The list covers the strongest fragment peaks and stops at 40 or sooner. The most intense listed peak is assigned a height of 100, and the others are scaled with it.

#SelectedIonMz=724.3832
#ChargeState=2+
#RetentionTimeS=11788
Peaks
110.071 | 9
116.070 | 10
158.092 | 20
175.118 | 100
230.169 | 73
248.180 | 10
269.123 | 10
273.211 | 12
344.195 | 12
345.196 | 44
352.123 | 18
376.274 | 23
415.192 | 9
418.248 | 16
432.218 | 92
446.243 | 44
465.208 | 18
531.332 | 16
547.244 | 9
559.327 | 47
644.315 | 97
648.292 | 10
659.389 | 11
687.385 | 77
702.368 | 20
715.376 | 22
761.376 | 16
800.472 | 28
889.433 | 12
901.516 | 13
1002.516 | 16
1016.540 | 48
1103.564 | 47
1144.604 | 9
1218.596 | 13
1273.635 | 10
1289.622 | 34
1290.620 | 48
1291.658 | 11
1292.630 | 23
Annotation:
158.092  y1-NH3
175.118  y1
230.169  whole tag
345.196  b1
415.192  y3-NH3
418.248  a2
432.218  y3
446.243  b2
531.332  a3
547.244  y4
559.327  b3
648.292  y5
659.389  a4
687.385  b4
715.376  precursor-H2O^2
761.376  y6
800.472  b5
889.433  y7
901.516  b6
1002.516  y8
1016.540  b7
1103.564  y9
1144.604  b8
1273.635  b9
Call: [TMT6plex]-DTIQLTDQER
ID confidence: 99%
Formula: C57[13C]4H103N16[15N]O23
Precursor mass error: +0.1 ppm
Matched intensity: 68%
Source protein: Poly A polymerase head domain-containing protein (CHLRE_17g726100v5, A0A2K3CQM2)
Residues whose order the peaks leave open: none

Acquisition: Sample species: Chlamydomonas reinhardtii. The sample: method: TMT 6-plex, Q Exactive Plus. Proteolysis: trypsin. Which fragmentation method? HCD.